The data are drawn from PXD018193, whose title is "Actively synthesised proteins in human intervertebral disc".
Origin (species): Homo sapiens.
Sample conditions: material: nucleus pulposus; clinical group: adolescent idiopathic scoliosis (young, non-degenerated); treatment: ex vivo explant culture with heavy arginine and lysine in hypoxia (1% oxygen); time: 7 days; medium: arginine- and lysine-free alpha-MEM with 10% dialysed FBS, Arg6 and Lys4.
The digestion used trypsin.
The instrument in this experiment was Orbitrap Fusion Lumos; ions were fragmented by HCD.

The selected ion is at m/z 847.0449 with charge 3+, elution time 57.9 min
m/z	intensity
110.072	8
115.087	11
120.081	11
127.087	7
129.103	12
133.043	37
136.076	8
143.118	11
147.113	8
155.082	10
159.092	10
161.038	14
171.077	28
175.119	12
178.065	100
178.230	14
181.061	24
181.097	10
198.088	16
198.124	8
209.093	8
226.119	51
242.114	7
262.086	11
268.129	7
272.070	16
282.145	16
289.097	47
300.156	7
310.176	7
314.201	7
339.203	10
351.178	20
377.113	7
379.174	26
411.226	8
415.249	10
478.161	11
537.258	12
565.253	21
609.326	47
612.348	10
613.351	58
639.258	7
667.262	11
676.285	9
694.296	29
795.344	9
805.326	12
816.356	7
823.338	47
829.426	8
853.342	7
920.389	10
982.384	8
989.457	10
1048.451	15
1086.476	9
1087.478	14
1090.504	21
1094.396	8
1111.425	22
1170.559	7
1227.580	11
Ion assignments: 314.20 -> y2, 415.25 -> y3, 613.35 -> y5, 829.43 -> y7, 989.46 -> y8, 1090.50 -> y9, 289.10 -> b2, 667.26 -> b6, 853.34 -> b7, 982.38 -> b8, 1111.43 -> b9, 272.07 -> b2-NH3, 1094.40 -> b9-NH3, 133.04 -> a1, 242.11 -> int PSG, 282.15 -> int PTT-H2O, 300.16 -> int PTT, 339.20 -> int PQI, 377.11 -> int C(+57.02)TD, 379.17 -> int PSGH, 478.16 -> int TC(+57.02)TD, 565.25 -> int PSGHW, 694.30 -> int PSGHWE, 110.07 -> imm. H, 136.08 -> imm. Y, 159.09 -> imm. W
Peptide call: C(+57.02)QPSGHWEEPQITC(+57.02)TDPTTYK(+4.03)
Reliability: very high
PTMs: carbamidomethylation on C1, carbamidomethylation on C14 and a SILAC label on K21 | Calculated mass: 2538.1093 Da | Precursor mass error: +1.4 ppm | Matched intensity: 40% | Cleavages seen: 11 of 20 | Order taken from the database: C1-Q2, P3-H6, P10-I12, T15-D16, P17-T18, Y20-K21